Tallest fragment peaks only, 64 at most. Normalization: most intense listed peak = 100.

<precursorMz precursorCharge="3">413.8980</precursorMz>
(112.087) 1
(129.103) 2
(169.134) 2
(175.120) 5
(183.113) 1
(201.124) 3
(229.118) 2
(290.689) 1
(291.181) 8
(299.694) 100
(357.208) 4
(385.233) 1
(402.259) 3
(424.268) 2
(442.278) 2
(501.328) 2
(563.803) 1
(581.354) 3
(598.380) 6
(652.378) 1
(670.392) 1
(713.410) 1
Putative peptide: LGAGEVYIVYR, high, 90%
Chemical formula: C58H90N14O16
Calculated mass: 1238.6659 Da
Precursor mass error: +5.0 ppm
Cleavages seen: 3 of 10
Protein: NADPH-dependent glutamate synthase beta chain (SAMN02745219_00786, A0A1M6CWT1)
Residues: 403-413
Order taken from the database: G2-V6, Y7-Y10
Assigned peaks: 175.120 -> y1; 713.410 -> y5; 357.208 -> y5 2+; 563.803 -> y10 2+; 112.087 -> Imm-R-NH3

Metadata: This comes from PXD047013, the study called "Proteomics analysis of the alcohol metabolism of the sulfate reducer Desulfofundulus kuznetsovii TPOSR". Material from Desulfofundulus sp. TPOSR was analysed. Cleavage enzyme: trypsin. Instrument used: Orbitrap Exploris 480. Fragmentation used: HCD.